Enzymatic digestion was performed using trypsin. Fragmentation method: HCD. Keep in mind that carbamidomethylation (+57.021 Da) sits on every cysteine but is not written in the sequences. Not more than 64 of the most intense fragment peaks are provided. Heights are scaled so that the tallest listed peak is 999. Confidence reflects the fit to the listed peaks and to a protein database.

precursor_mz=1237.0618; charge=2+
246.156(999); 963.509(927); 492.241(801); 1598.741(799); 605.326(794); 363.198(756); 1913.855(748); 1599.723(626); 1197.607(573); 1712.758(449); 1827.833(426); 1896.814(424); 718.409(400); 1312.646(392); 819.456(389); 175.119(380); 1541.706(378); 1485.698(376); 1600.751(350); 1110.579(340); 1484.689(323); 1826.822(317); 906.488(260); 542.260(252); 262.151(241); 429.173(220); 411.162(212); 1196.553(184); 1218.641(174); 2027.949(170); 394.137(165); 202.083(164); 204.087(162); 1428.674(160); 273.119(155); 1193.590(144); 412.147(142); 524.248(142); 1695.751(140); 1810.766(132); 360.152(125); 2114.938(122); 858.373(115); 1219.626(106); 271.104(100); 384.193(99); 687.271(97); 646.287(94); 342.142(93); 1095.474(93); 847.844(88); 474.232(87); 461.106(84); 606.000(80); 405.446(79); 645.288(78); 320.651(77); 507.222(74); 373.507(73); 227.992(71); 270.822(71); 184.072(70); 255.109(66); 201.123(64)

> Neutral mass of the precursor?
It is 2472.109 Da, since (m/z − 1.00728) × 2 gives that value.

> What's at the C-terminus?
R = arginine.

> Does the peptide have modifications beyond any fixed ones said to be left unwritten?
Modifications to report: none.

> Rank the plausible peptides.
- SANSSLSNNGGGDDSFGSTLLETSR	99%

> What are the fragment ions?
175.119: y1+, 184.072: NS-H2O internal, 201.123: SL internal, 202.083: NS internal, 255.109: b3-H2O+, 262.151: y2+, 273.119: b3+, 342.142: b4-H2O+, 360.152: b4+, 363.198: y3+, 429.173: b5-H2O+, 474.232: y4-H2O+, 492.241: y4+, 542.260: b6-H2O+, 605.326: y5+, 718.409: y6+, 819.456: y7+, 906.488: y8+, 963.509: y9+, 1110.579: y10+, 1197.607: y11+, 1312.646: y12+, 1484.689: y14+, 1485.698: y14+ isotope, 1541.706: y15+, 1598.741: y16+, 1695.751: y17-NH3+, 1712.758: y17+, 1826.822: y18+, 1827.833: y18+ isotope, 1896.814: y19-NH3+, 1913.855: y19+

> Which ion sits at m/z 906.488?
m/z: 906.488 | Ion: y8+ | Description: the last 8 residues (STLLETSR), charge 1+